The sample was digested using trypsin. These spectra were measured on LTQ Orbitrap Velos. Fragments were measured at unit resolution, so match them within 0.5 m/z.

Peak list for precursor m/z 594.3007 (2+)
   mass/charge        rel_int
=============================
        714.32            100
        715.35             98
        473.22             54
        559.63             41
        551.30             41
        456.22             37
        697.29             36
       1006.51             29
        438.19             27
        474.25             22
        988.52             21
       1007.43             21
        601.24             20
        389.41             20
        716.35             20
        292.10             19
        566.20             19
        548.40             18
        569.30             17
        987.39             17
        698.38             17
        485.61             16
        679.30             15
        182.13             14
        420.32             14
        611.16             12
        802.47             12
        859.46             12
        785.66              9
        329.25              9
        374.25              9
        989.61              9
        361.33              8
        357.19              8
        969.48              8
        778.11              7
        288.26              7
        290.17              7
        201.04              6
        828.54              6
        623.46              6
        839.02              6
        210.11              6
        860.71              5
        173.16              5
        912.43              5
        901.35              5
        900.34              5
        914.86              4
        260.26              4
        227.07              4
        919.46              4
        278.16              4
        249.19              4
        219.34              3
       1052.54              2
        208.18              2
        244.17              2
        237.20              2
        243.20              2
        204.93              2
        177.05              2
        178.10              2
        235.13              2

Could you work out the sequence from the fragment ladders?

A neutral mass of 1186.587 Da follows from the precursor at m/z 594.3007 with charge 2+.

y series, C-terminal residue first, counted from water plus a proton (19.018):
y1 182.13: +163.11 = Y
y2 329.25: +147.12 = F
y4 473.22: +143.97 = maybe G + S; order not shown
y5 601.24: +128.02 = K/Q
y6 714.32: +113.08 = L/I
y(n) 900.34: +186.02 = maybe W, or A + D, or E + G, or S + V; order not shown
y(n) 987.39: +87.05 = S
From the last y ion up to MH+: 200.20 = maybe A + E, or L/I + S, or T + V; order not shown

b-ion series, N-terminus onward, starting at 1.007 (a proton):
b2 201.04: +200.03 = maybe A + E, or L/I + S, or T + V; order not shown
b3 288.26: +87.22 = S
b(n) 474.25: +185.99 = maybe W, or A + D, or E + G, or S + V; order not shown
b(n) 802.47: +328.22 = unidentified residues
b(n) 859.46: +56.99 = G
b(n) 1006.51: +147.05 = F
End of the b ladder to MH+ - H2O: 163.07 = Y

b 802.47 plus y 473.22 differs from the neutral mass plus two protons by 87.09 = S

These singly charged ions give only part of the sequence: <200.03>S<185.99>L(K/Q)SGFY. Each L may be isoleucine.

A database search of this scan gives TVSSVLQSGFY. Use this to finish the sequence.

200.03 = TV (calculated 200.116)
185.99 = SV (calculated 186.100)
Total: 1186.587 Da calculated, 1186.587 Da from the precursor.

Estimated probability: 99%
Assigned peaks:
- a2, 173.16
- y1, 182.13
- b2, 201.04
- a3, 260.26
- b3, 288.26
- y2, 329.25
- b4-H2O, 357.19
- b5-H2O, 456.22
- y4, 473.22
- b5, 474.25
- b6-H2O, 569.30
- y5, 601.24
- y6-NH3 or b7-H2O, 697.29
- y6, 714.32
- b8, 802.47
- b9, 859.46
- y8, 900.34
- y9-H2O, 969.48
- y9, 987.39
- b10-H2O, 988.52
- b10-H2O iso1, 989.61
- b10, 1006.51
- b10 iso1, 1007.43